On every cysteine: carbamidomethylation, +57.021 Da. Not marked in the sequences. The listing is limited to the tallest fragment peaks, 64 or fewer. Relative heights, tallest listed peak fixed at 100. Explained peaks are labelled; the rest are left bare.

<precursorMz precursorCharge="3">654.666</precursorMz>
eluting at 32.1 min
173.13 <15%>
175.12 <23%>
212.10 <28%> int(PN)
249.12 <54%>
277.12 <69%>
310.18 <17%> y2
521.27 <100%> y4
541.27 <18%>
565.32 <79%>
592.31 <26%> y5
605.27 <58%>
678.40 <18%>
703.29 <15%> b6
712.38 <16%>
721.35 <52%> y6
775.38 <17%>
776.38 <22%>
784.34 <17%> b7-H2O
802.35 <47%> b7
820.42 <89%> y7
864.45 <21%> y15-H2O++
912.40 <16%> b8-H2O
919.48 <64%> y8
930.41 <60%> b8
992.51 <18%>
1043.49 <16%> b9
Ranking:
- ESHPHDVQIVVEAPNYK, 90%
Chemical formula: C87H132N24O28
Explained intensity: 58%
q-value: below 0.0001
Precursor neutral mass: 1960.976 Da
Order taken from the database: E1-D6, P14-N15, Y16-K17

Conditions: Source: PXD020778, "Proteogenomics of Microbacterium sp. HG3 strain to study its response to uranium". In terms of species, the sample is from Microbacterium sp. Conditions of this sample: strain: HG3. Proteolytic enzyme: trypsin. Which instrument? Q Exactive HF.